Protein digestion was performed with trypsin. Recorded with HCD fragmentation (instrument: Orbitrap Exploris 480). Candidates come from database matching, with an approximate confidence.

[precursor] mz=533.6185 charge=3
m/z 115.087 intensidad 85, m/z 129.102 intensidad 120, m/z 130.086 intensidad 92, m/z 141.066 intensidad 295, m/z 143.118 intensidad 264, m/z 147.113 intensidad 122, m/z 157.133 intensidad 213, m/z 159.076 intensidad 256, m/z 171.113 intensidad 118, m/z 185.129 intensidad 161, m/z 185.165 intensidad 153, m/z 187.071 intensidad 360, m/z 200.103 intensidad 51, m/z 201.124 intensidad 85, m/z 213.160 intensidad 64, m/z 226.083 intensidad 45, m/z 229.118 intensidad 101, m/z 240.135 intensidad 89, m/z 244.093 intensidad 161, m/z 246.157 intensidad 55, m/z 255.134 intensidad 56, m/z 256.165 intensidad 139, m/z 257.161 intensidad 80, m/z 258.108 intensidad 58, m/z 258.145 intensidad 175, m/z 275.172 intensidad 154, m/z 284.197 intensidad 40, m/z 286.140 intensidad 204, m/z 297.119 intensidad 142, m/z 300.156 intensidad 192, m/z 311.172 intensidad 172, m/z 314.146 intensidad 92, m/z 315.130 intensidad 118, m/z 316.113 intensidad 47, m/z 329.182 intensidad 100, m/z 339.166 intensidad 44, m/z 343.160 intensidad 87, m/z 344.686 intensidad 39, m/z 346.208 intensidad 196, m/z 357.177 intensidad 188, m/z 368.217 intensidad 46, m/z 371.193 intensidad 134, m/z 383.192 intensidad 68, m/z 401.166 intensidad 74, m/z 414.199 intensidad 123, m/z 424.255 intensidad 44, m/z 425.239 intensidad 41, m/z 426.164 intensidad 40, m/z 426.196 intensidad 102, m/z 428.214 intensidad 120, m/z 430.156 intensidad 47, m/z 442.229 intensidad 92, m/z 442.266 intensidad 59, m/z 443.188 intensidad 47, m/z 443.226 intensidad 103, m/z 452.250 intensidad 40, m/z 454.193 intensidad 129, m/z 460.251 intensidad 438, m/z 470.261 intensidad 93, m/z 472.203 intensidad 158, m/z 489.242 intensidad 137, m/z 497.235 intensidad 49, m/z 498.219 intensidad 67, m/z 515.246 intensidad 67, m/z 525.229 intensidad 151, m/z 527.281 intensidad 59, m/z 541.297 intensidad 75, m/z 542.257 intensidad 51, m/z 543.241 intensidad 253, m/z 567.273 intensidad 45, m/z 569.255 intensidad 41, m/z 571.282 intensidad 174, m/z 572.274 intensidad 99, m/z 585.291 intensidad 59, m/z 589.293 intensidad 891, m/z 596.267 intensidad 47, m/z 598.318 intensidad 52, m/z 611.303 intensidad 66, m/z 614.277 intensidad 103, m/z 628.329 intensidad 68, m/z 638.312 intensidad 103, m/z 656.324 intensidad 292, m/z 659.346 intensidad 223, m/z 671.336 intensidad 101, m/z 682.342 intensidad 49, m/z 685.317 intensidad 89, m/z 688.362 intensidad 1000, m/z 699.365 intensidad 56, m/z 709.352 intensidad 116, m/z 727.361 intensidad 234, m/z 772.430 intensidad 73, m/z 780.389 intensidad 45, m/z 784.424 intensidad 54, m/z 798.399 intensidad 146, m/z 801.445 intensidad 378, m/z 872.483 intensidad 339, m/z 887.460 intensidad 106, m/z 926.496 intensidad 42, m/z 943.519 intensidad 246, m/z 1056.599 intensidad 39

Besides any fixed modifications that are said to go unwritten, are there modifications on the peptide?
No reportable modification.

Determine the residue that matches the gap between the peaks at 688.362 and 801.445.
Spacing 113.083 -> leucine or isoleucine (L/I), residue mass 113.084.

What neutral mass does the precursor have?
1597.834 Da; that is (m/z − 1.00728) times 3.

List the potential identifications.
ADGLDALAALVENAQK
Match confidence: very strong

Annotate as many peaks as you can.
y1-H2O 129.102, y1-NH3 130.086, GL-CO internal 143.118, y1 147.113, AL-CO internal 157.133, a2 159.076, GL internal 171.113, AL internal 185.129, LV-CO internal 185.165, b2 187.071, AQ internal 200.103, LD-CO internal 201.124, LV internal 213.160, b3-H2O 226.083, LD internal 229.118, b3 244.093, ALA internal 256.165, y2-H2O 257.161, y2-NH3 258.145, y2 275.172, ALV internal 284.197, DGL internal 286.140, ENA-H2O internal 297.119, LDA internal 300.156, NAQ internal 314.146, ENA internal 315.130, y3-NH3 329.182, b4-H2O 339.166, VEN internal 343.160, y6++ 344.686, y3 346.208, b4 357.177, DALA internal 371.193, DGLD internal 401.166, VENA internal 414.199, ENAQ internal 443.188, y4-NH3 443.226, b5-H2O 454.193, y4 460.251, b5 472.203, a6 515.246, b6-H2O 525.229, b6 543.241, y5-H2O 571.282, y5 589.293, a7 628.329, b7-H2O 638.312, b7 656.324, y6-NH3 671.336, y6 688.362, a8 699.365, b8-H2O 709.352, b8 727.361, b9-H2O 780.389, y7-NH3 784.424, b9 798.399, y7 801.445, y8 872.483, y9-NH3 926.496, y9 943.519, y10 1056.599

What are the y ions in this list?
y1, y2, y3, y4, y5, y6, y7, y8, y9 and y10.